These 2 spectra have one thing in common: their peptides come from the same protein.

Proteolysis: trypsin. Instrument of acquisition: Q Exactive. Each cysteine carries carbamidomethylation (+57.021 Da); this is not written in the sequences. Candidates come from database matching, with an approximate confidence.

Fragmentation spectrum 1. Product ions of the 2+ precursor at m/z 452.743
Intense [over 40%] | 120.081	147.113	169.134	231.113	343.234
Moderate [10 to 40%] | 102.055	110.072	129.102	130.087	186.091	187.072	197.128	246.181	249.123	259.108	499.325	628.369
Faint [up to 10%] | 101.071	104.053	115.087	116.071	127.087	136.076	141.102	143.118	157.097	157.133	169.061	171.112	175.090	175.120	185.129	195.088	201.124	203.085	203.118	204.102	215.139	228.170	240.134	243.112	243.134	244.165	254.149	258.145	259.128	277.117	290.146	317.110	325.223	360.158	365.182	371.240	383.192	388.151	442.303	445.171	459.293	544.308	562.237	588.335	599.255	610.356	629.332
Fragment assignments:
m/z 147.113: y1+ +K
m/z 246.181: y2+ +V
m/z 343.234: y3+ +P
m/z 442.303: y4+ +V
m/z 499.325: y5+ +G
m/z 628.369: y6+ +E
m/z 277.117: b2+ +EF
m/z 129.102: y1-H2O+
m/z 130.087: y1-NH3+
m/z 228.170: y2-H2O+
m/z 325.223: y3-H2O+
m/z 610.356: y6-H2O+
m/z 259.108: b2-H2O+
m/z 388.151: b3-H2O+
m/z 445.171: b4-H2O+
m/z 102.055: a1+
m/z 249.123: a2+
m/z 157.097: internal GV
m/z 169.061: internal EG-H2O
m/z 169.134: internal VP-CO
m/z 187.072: internal EG
m/z 197.128: internal VP
m/z 254.149: internal GVP
m/z 383.192: internal EGVP
m/z 120.081: immonium F
Interpretation: EFEGVPVK - high, 99%

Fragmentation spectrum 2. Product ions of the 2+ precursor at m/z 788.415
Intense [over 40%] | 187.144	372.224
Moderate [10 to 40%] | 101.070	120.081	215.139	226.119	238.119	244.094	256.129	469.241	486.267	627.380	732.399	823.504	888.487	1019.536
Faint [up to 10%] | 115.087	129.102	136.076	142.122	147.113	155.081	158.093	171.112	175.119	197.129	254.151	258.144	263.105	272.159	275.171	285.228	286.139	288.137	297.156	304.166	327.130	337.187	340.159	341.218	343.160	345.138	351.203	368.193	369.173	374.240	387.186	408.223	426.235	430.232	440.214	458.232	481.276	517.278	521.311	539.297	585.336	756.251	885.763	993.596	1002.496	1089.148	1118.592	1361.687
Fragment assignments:
m/z 147.113: y1+ +K
m/z 275.171: y2+ +Q
m/z 372.224: y3+ +P
m/z 486.267: y4+ +N
m/z 585.336: y5+ +V
m/z 732.399: y6+ +F
m/z 888.487: y8+ +GV
m/z 1019.536: y9+ +M
m/z 1118.592: y10+ +V
m/z 1361.687: y13+ +GDA
m/z 215.139: b2+ +TI
m/z 272.159: b3+ +G
m/z 387.186: b4+ +D
m/z 129.102: y1-H2O+
m/z 258.144: y2-NH3+
m/z 469.241: y4-NH3+
m/z 1002.496: y9-NH3+
m/z 197.129: b2-H2O+
m/z 254.151: b3-H2O+
m/z 369.173: b4-H2O+
m/z 440.214: b5-H2O+
m/z 187.144: a2+
m/z 171.112: internal IG
m/z 226.119: internal PQ
m/z 244.094: internal GDA
m/z 286.139: internal IGD
m/z 288.137: internal VMG
m/z 304.166: internal GVF
m/z 340.159: internal NPQ
m/z 343.160: internal GDAV
m/z 101.070: immonium Q
m/z 120.081: immonium F
Interpretation: TIGDAVMGVFVNPQK - high, 99%

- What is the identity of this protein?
  Adenylate/guanylate cyclase catalytic (TPE_0017, S5ZR62, Treponema pedis).

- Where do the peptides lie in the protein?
  EFEGVPVK (219-226), TIGDAVMGVFVNPQK (227-241).

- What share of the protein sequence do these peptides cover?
  Out of 353 residues, 23; that is 7%.